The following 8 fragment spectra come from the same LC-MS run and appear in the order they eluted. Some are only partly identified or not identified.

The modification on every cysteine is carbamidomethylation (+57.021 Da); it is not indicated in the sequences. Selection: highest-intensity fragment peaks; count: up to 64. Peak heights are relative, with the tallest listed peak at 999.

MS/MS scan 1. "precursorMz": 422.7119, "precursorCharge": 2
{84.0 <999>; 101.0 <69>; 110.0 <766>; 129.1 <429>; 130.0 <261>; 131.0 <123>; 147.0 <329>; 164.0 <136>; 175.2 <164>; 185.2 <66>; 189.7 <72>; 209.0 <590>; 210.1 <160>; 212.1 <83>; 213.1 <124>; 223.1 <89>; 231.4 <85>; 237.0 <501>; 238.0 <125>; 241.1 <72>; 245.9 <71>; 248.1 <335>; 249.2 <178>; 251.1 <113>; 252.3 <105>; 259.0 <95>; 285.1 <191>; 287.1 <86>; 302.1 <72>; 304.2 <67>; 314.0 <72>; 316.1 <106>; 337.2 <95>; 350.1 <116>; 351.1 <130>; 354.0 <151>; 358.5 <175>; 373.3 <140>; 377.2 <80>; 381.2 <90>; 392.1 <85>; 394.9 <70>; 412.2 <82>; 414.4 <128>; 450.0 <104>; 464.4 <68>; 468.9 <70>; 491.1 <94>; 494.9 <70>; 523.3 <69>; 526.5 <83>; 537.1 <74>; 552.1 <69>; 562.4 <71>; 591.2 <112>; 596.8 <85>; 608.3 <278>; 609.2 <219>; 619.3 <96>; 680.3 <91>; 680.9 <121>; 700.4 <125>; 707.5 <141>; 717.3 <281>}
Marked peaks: 129.1: y1-H2O | 147.0: y1 | 209.0: a2 | 237.0: b2 | 248.1: y2 | 377.2: y3 | 381.2: b4 | 464.4: y4 | 591.2: y6-NH3 | 608.3: y6 | 680.3: b7-H2O | 707.5: y7
Peptide: HVGSSETK
Assignment confidence: near certain, 99%
Error: +0.7 ppm
Cleavages seen: 6 of 7
Protein's organism: Homo sapiens

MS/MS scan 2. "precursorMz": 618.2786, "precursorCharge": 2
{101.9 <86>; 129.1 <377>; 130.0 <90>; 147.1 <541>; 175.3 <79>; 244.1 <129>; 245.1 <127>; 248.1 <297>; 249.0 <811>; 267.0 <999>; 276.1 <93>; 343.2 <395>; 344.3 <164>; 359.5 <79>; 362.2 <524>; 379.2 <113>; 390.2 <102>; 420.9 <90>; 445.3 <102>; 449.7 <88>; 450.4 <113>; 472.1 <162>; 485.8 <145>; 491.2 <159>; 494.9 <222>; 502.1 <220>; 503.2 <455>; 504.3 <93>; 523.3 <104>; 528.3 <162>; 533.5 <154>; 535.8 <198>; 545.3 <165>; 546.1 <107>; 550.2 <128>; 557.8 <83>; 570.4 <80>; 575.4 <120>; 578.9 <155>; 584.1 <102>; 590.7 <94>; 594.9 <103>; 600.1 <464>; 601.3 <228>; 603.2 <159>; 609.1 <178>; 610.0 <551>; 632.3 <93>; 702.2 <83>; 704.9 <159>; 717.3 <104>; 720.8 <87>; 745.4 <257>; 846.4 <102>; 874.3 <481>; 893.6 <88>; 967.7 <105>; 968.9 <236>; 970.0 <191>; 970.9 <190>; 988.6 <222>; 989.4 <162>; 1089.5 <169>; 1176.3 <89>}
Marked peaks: 129.1: a1 or y1-H2O | 147.1: y1 | 248.1: y2 | 343.2: b3 | 362.2: y3 | 491.2: y4 | 494.9: b9^2 | 603.2: y5-NH3 | 745.4: b7 | 846.4: a8 | 874.3: b8 | 1089.5: b10
Peptide: RADSGEEENTK
Assignment confidence: near certain, 99%
Error: +0.1 ppm
Cleavages seen: 5 of 10
Protein's organism: Homo sapiens

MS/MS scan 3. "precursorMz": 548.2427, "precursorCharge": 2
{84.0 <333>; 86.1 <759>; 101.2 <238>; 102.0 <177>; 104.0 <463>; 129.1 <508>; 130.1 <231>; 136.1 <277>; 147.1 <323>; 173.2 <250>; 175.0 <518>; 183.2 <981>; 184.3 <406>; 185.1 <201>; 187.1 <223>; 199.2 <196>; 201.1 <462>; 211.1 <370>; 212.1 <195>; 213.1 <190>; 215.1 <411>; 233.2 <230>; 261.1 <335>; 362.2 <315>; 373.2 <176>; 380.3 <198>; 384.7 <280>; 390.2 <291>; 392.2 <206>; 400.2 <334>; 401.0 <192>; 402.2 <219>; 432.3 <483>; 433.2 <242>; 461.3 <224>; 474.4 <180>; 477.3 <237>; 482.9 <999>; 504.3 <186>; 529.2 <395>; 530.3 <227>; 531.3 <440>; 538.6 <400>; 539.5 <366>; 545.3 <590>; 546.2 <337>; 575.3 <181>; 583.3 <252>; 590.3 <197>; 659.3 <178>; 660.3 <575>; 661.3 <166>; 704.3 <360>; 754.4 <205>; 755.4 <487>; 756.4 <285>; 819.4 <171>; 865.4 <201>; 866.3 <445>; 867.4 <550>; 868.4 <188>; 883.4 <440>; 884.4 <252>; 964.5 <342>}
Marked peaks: 129.1: y1-H2O | 136.1: Y immonium | 147.1: y1 | 201.1: a2 | 211.1: b2-H2O | 261.1: y2 | 373.2: y3-NH3 | 390.2: y3 | 392.2: b3 | 461.3: y4 | 482.9: y8^2 | 590.3: y5 | 704.3: y6 | 867.4: y7 | 868.4: y7 13C | 964.5: y8
Peptide: MPYNEAENK
Assignment confidence: near certain, 99%
Error: +0.5 ppm
Cleavages seen: 8 of 8
Protein's organism: Homo sapiens

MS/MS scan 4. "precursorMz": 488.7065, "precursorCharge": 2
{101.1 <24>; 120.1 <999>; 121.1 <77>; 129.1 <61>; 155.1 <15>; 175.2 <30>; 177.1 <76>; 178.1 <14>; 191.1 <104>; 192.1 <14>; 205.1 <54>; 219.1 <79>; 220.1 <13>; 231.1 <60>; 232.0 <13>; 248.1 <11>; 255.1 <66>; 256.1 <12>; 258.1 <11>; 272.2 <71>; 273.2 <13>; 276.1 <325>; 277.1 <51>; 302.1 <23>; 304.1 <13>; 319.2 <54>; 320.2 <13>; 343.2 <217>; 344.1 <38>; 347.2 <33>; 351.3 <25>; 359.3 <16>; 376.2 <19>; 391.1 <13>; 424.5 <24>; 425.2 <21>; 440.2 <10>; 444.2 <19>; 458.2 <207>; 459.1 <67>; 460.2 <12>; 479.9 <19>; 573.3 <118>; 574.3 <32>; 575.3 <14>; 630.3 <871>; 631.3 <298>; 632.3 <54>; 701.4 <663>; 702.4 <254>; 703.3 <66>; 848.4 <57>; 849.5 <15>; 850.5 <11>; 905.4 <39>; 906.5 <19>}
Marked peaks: 101.1: a2 | 120.1: F immonium | 129.1: b2 | 175.2: y1 | 272.2: y2-H2O | 347.2: y3 | 630.3: b6 | 631.3: y5 | 632.3: y5 13C | 848.4: y7 | 849.5: y7 13C | 905.4: y8 | 906.5: y8 13C
Peptide: AGCGHFGDR
Assignment confidence: very likely, 95%
Error: +0.4 ppm
Cleavages seen: 5 of 8
Protein's organism: Homo sapiens

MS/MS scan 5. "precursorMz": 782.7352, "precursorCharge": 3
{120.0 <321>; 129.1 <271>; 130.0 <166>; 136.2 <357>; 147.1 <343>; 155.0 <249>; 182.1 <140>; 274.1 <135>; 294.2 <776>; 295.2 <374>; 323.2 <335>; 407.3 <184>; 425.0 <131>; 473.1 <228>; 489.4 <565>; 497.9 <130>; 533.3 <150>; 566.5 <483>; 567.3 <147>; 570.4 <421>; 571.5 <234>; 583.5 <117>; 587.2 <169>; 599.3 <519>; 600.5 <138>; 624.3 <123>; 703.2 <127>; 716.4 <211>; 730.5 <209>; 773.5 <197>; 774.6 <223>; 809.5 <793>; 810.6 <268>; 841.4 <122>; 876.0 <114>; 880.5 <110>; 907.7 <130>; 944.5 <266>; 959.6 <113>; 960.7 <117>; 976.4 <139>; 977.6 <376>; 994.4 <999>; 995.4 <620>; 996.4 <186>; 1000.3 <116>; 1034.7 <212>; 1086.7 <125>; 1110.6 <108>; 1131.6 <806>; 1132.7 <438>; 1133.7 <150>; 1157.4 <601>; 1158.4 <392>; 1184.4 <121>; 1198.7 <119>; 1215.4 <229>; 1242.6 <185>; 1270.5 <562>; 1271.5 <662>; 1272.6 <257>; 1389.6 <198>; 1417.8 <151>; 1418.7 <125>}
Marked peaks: 274.1: y2 | 489.4: y9^2 | 566.5: y11^2 | 599.3: y5 | 600.5: y5 13C | 730.5: y15^2 | 809.5: y7 | 810.6: y7 13C | 880.5: y8 | 944.5: b9 | 959.6: y9-H2O | 977.6: y9 | 1034.7: y10 | 1086.7: b22^2 | 1131.6: y11 | 1132.7: y11 13C | 1215.4: b12
Peptide: TCIAQQQGGAAEPGPAPIPVEVR
Assignment confidence: very likely, 90%
Error: +1.7 ppm
Cleavages seen: 10 of 22
Protein's organism: Homo sapiens

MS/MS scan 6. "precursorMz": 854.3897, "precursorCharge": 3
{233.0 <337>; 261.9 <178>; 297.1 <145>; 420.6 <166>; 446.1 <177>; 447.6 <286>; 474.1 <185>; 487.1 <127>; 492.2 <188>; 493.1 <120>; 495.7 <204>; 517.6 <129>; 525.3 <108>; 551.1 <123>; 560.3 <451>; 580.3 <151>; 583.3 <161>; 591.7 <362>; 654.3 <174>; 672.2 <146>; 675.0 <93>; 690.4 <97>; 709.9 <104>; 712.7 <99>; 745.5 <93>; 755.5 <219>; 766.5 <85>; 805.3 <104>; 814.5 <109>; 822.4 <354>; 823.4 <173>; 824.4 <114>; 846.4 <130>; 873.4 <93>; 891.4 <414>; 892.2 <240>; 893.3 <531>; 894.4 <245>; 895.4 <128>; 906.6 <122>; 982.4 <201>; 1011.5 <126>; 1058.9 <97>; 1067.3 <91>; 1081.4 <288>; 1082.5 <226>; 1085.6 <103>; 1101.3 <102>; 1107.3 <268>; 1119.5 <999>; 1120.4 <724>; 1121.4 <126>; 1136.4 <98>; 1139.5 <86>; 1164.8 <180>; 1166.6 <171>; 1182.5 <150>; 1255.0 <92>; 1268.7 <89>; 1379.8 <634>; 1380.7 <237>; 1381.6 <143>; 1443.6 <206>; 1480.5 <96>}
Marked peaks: 525.3: b5 | 560.3: y9^2 | 580.3: y4 | 591.7: b11^2 | 690.4: y11^2 | 822.4: b8 | 823.4: b8 13C | 893.3: y7 | 894.4: y7 13C | 982.4: b9 | 1081.4: b10 | 1082.5: b10 13C | 1119.5: y9 | 1120.4: y9 13C | 1182.5: b11 | 1379.8: y11 | 1380.7: y11 13C | 1480.5: y12
Peptide: MPQAPPSLCVTPYPEPSECSWK
Assignment confidence: near certain, 99%
Error: +1.4 ppm
Cleavages seen: 8 of 21
Protein's organism: Homo sapiens

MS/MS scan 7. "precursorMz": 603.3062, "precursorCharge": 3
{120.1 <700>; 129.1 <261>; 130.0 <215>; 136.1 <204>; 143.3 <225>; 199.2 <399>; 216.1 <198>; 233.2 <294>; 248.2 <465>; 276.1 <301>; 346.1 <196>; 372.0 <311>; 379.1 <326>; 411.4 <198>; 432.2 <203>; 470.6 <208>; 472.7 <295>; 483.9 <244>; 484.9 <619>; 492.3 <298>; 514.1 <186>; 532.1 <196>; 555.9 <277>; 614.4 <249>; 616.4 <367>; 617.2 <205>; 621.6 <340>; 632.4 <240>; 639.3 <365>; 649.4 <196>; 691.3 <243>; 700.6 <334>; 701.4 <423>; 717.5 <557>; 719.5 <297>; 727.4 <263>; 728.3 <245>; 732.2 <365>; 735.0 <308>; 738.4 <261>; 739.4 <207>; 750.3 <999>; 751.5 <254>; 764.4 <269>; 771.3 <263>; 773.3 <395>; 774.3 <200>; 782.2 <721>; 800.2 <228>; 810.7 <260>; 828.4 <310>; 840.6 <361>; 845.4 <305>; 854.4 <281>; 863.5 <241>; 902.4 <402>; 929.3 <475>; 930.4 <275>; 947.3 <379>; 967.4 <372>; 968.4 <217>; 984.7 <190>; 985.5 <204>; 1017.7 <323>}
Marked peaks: -
Peptide: unknown

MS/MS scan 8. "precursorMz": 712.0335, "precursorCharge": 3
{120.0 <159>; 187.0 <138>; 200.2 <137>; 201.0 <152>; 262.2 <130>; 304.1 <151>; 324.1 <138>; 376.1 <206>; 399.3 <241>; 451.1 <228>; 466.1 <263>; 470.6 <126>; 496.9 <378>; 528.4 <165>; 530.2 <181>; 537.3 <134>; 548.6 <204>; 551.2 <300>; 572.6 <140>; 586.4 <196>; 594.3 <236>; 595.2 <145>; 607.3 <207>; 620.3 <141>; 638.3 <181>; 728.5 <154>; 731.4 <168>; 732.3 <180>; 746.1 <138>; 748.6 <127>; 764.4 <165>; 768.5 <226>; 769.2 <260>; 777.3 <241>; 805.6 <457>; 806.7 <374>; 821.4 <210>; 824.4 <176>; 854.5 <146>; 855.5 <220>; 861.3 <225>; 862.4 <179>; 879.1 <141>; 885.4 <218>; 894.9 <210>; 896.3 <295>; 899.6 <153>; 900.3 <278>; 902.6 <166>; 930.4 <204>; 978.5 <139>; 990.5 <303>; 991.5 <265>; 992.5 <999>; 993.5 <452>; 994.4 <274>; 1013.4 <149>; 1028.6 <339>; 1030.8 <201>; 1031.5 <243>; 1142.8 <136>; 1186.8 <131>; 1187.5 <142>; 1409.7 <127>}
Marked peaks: 120.0: F immonium | 304.1: y5^2 | 594.3: y12^2 | 607.3: y5 | 764.4: b15^2 | 805.6: y7 | 824.4: y16^2 | 861.3: b7 | 930.4: b8-H2O | 990.5: y10
Peptide: EFLPTSWSPVGAGPTPSLYK
Assignment confidence: very likely, 90%
Error: +0.2 ppm
Cleavages seen: 6 of 19
Protein's organism: Homo sapiens

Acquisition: In terms of species, the sample is from Homo sapiens. The proteins underwent trypsin digestion. The measurements used Orbitrap Eclipse as the mass spectrometer and HCD for fragmentation. Fragment masses are of low resolution, good to about 0.5 m/z.